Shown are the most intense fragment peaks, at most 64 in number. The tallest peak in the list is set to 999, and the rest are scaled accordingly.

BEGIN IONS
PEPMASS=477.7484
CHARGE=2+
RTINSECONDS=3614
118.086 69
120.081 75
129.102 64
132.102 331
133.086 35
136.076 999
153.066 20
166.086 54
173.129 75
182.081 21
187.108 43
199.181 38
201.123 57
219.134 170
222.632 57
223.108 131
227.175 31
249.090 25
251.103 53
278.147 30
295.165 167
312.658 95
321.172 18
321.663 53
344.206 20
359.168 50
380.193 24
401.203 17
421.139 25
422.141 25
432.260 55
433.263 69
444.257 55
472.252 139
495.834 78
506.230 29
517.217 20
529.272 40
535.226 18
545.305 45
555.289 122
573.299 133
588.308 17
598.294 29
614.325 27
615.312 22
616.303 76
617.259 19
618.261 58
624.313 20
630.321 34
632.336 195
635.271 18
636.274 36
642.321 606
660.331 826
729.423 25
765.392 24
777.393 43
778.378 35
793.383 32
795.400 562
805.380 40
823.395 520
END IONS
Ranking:
1. RDSITSYL | very strong, 99%
Elemental formula: C41H67N11O15 | Calculated mass: 953.4818 Da | Explained intensity: 75% | Cleavages seen: 5 of 7 | Protein match: Ankyrin-3 (ANK3, Q12955) | Measured neutral mass: 953.482 Da | Order not shown by the fragments: R1-S3
Annotation: 132.10 y1; 136.08 Y immonium; 173.13 int. SI-CO; 201.12 int. SI; 223.11 int. SY-CO; 251.10 int. SY; 278.15 b5-H2O++; 295.17 y2; 321.66 b6-H2O++; 359.17 b3; 444.26 a4; 472.25 b4; 545.31 a5; 555.29 b5-H2O; 573.30 b5; 632.34 a6; 642.32 b6-H2O; 660.33 b6; 795.40 a7; 805.38 b7-H2O; 823.40 b7

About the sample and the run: This one is from Homo sapiens. Sample details: extract: HLA-I bound peptides (immunoprecipitation). Proteolytic digestion was not part of the sample preparation. Instrument used: Orbitrap Fusion Lumos. Fragmentation used: HCD.